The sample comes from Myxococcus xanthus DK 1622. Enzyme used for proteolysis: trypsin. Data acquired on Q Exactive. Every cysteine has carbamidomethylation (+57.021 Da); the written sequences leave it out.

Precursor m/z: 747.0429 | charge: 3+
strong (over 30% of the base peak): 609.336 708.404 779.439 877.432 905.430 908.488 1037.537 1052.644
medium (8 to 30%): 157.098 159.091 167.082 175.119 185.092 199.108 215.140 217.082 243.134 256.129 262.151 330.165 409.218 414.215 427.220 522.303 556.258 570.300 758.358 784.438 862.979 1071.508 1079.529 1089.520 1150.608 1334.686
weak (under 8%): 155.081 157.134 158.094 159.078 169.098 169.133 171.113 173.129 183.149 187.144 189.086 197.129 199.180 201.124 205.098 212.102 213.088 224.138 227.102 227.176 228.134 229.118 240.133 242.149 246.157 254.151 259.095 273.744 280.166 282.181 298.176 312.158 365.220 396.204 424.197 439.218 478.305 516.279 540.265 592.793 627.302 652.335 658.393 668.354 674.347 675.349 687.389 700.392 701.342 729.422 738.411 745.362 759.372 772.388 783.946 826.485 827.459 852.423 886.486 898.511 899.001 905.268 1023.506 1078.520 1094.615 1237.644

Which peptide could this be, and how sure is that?
#1 GRLQDMGFPSLEEAVSLFSR [high]

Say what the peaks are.
- y1, 175.119
- y2, 262.151
- y3, 409.218
- y4, 522.303
- y5, 609.336
- y6, 708.404
- y7, 779.439
- y8, 908.488
- y9, 1037.537
- y10, 1150.608
- y11, 1237.644
- y12, 1334.686
- b5, 570.300
- b6, 701.342
- b7, 758.358
- b8, 905.430
- b10, 1089.520
- y1-NH3, 158.094
- b10-H2O, 1071.508
- b11-H2O²⁺, 592.793
- a8, 877.432
- int. PS-CO, 157.098
- int. PS-H2O, 167.082
- int. AV, 171.113
- int. SL-CO, 173.129
- int. PS, 185.092
- int. SL, 201.124
- int. GF, 205.098
- int. LE-CO, 215.140
- int. LQ, 242.149
- int. LE, 243.134
- int. EE, 259.095
- int. PSL-H2O, 280.166
- int. PSL, 298.176
- int. SLE-H2O, 312.158
- int. SLE, 330.165
- int. PSLE, 427.220
- int. PSLEE, 556.258
- int. PSLEEA, 627.302

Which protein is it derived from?
Uncharacterized protein (MXAN_3025, Q1D7Y9), residues 228 to 247.